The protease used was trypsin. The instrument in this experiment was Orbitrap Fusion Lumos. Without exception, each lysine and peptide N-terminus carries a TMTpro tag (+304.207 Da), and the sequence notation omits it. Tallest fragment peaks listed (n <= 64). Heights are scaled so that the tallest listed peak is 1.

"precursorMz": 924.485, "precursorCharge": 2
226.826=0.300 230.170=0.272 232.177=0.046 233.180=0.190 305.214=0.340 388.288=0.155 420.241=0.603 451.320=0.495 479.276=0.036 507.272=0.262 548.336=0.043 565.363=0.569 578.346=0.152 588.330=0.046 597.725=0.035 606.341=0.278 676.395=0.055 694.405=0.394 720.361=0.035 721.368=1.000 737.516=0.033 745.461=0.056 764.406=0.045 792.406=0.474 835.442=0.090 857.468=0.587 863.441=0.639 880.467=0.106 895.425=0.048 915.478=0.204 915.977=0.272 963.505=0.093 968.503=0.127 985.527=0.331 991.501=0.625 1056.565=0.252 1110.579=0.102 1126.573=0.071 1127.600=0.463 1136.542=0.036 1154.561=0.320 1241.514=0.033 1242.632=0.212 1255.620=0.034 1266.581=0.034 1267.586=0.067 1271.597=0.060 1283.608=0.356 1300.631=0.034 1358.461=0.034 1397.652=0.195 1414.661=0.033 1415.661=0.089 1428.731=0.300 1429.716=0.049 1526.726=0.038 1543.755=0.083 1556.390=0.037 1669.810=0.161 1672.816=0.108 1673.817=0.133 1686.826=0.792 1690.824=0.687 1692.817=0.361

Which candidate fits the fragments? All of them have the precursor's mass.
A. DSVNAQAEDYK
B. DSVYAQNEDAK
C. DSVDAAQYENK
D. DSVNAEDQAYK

DSVDAAQYENK, choice C. The matched b and y ions number 7 for A, 9 for B, 19 for C and 7 for D.

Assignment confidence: confident, 99%
Peak annotations:
- 451.320: y1
- 565.363: y2
- 694.405: y3
- 857.468: y4
- 985.527: y5
- 1056.565: y6
- 1127.600: y7
- 1242.632: y8
- 1428.731: y10
- 420.241: b1
- 507.272: b2
- 606.341: b3
- 721.368: b4
- 792.406: b5
- 863.441: b6
- 991.501: b7
- 1154.561: b8
- 1283.608: b9
- 1397.652: b10
- 548.336: y2-NH3
- 676.395: y3-H2O
- 968.503: y5-NH3
- 1110.579: y7-NH3
- 588.330: b3-H2O
- 1266.581: b9-NH3
- 479.276: a2
- 578.346: a3
- 764.406: a5
- 835.442: a6
- 963.505: a7
- 1126.573: a8
- 1255.620: a9
- 915.478: prec-H2O 2+
- 915.977: prec-NH3 2+
- 305.214: whole tag